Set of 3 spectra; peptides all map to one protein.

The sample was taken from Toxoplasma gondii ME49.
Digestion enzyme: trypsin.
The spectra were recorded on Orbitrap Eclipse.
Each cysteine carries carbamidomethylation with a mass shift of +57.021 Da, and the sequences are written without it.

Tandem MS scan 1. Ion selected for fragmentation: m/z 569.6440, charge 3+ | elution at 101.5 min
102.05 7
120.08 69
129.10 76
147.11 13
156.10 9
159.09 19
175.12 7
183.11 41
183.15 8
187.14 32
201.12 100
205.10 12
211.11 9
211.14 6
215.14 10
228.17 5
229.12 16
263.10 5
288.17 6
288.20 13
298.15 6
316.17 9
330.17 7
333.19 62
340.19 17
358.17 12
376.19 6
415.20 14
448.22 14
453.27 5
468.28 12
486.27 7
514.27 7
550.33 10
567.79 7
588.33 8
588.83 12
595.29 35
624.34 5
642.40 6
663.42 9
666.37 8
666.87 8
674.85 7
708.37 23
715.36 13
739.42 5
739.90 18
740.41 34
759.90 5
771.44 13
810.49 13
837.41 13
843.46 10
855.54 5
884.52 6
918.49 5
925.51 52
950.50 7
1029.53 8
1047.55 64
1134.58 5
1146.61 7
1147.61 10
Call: EVFGVKPLEIFDWK - confident
Annotated peaks: y1+ (147.11) | y2+ (333.19) | y3+ (448.22) | y4+ (595.29) | y5+ (708.37) | y6+ (837.41) | y7+ (950.50) | y8+ (1047.55) | y9++ (588.33) | y11++ (666.37) | y12++ (739.90) | b2+ (229.12) | b3+ (376.19) | y1-H2O+ (129.10) | y2-NH3+ (316.17) | y8-H2O+ (1029.53) | b2-H2O+ (211.11) | b3-H2O+ (358.17) | b4-H2O+ (415.20) | b5-H2O+ (514.27) | b7-H2O+ (739.42) | a1+ (102.05) | a2+ (201.12) | internal-PL-CO (183.15) | internal-FG (205.10) | internal-PL (211.14) | internal-VK (228.17) | internal-FD (263.10) | internal-PLE (340.19) | internal-PLEI (453.27) | internal-KPLE (468.28) | internal-PLEIFD (715.36) | F immonium (120.08) | W immonium (159.09) | y11++ isotope (666.87)

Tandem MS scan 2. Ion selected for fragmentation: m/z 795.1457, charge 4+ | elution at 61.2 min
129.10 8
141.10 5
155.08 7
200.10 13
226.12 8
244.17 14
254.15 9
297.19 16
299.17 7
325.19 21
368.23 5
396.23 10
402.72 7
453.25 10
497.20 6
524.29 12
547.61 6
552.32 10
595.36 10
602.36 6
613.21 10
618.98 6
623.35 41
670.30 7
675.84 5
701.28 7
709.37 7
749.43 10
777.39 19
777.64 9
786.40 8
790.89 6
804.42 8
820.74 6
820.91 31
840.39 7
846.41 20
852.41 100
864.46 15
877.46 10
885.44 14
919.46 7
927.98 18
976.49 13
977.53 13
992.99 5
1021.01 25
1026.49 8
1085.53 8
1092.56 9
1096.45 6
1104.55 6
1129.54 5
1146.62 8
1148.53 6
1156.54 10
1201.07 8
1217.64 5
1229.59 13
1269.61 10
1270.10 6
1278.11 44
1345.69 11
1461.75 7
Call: APGVAQVPGSGSEGETISHAGALQGDFQREPK - confident
Annotated peaks: y2+ (244.17) | y6++ (402.72) | y7+ (919.46) | y8+ (976.49) | y9+ (1104.55) | y10+ (1217.64) | y12+ (1345.69) | y14++ (777.39) | y15++ (820.91) | y15+++ (547.61) | y16++ (877.46) | y17++ (927.98) | y17+++ (618.98) | y19++ (1021.01) | y20++ (1085.53) | y23++ (1201.07) | y24++ (1229.59) | y25++ (1278.11) | y25+++ (852.41) | y26+++ (885.44) | b3+ (226.12) | b4+ (325.19) | b5+ (396.23) | b6+ (524.29) | b7+ (623.35) | b10+ (864.46) | y1-H2O+ (129.10) | y25-NH3++ (1269.61) | a2+ (141.10) | a4+ (297.19) | a5+ (368.23) | a7+ (595.36) | precursor-NH3++++ (790.89) | internal-PG (155.08) | internal-AQ (200.10) | internal-PGV (254.15) | internal-VAQ (299.17) | internal-PGVAQ (453.25) | internal-PGVAQV (552.32)

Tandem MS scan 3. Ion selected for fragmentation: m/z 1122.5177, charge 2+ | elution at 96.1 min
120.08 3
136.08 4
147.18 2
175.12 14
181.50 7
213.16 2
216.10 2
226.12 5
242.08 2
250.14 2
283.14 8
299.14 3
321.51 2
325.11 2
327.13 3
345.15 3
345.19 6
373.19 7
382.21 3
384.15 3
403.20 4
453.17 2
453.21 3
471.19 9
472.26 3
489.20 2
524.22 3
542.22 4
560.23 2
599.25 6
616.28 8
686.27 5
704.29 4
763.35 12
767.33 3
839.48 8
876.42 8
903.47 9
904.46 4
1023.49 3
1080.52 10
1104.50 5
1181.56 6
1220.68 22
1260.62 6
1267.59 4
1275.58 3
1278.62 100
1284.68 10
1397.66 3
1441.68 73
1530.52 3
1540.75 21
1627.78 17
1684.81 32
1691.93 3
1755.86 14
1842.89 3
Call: AGTDGSAGSVYPTGFIFYYDR - confident
Annotated peaks: y1+ (175.12) | y3+ (453.21) | y4+ (616.28) | y5+ (763.35) | y6+ (876.42) | y7+ (1023.49) | y8+ (1080.52) | y9+ (1181.56) | y10+ (1278.62) | y11+ (1441.68) | y12+ (1540.75) | y13+ (1627.78) | y14+ (1684.81) | y15+ (1755.86) | y16+ (1842.89) | b4+ (345.15) | b6+ (489.20) | b7+ (560.23) | b9+ (704.29) | y10-H2O+ (1260.62) | b4-H2O+ (327.13) | b5-H2O+ (384.15) | b6-H2O+ (471.19) | b7-H2O+ (542.22) | b8-H2O+ (599.25) | b9-H2O+ (686.27) | internal-GSA (216.10) | internal-PTGF (403.20) | F immonium (120.08) | Y immonium (136.08)

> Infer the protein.
Transmembrane protein (TGME49_254470, S8GT06).

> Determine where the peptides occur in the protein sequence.
EVFGVKPLEIFDWK (379-392), APGVAQVPGSGSEGETISHAGALQGDFQREPK (428-459), AGTDGSAGSVYPTGFIFYYDR (704-724).

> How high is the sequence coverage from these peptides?
The peptides include 67 of the 732 residues of the protein (9%).